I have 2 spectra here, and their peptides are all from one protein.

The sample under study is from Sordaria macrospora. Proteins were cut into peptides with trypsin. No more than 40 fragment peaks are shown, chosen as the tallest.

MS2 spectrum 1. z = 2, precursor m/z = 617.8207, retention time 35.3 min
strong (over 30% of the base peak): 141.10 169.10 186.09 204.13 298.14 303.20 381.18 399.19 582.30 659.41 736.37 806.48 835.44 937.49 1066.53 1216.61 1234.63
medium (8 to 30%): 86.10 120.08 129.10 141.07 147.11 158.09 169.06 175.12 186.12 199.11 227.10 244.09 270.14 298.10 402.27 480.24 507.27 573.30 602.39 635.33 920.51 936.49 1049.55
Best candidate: ANENFGTVVVGK
Match probability: 0.90
Alternatives: none close
Identified fragments: {"y7": 659.41, "y2": 204.13, "b2": 186.09, "y3": 303.20, "y8": 806.48, "y4": 402.27, "b2-NH3": 169.06, "y9": 920.51, "y1-H2O": 129.10, "Imm-F": 120.08, "a2": 158.09, "y1": 147.11, "y6": 602.39, "y11-H2O²⁺": 573.30, "y2-H2O": 186.12, "b3-NH3": 298.10}

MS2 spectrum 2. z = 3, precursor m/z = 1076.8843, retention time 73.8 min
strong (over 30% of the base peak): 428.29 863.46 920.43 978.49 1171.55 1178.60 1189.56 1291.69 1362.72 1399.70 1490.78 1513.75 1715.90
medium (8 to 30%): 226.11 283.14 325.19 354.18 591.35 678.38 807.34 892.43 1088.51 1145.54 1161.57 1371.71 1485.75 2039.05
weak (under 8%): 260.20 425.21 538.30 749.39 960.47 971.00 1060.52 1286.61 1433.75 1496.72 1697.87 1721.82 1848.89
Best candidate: WYADRDLPATPINPQGAALTVN[Deamidated]GQSYPAIK
Match probability: 0.99
Alternatives: none close
Identified fragments: {"b13": 1513.75, "b10": 1189.56, "y9": 978.49, "y11": 1178.60, "y17": 1715.90, "y4": 428.29, "b7": 920.43, "y8": 863.46, "y12": 1291.69, "y15": 1490.78, "y13": 1362.72, "b12": 1399.70, "b10-H2O": 1171.55, "internal PIN": 325.19, "b9": 1088.51, "y11-NH3": 1161.57, "b6": 807.34, "a13": 1485.75, "y6": 678.38, "a12": 1371.71, "a7": 892.43, "internal PQGA": 354.18, "internal PQG": 283.14, "y5": 591.35, "y10-NH3": 1060.52, "internal PQGAA": 425.21, "internal PQGAAL": 538.30, "b11": 1286.61, "y14": 1433.75, "y17-H2O": 1697.87, "y2": 260.20, "b13-NH3": 1496.72, "b15-NH3": 1721.82, "y9-H2O": 960.47, "b17-H2O": 1848.89}

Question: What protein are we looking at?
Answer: CoA-binding domain-containing protein (SMACR_04741, A0A8S9A8U0).

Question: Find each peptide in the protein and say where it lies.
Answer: WYADRDLPATPINPQGAALTVNGQSYPAIK (90-119), ANENFGTVVVGK (171-182).

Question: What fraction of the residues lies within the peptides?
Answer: Sequence coverage: 42/205 residues, 20%.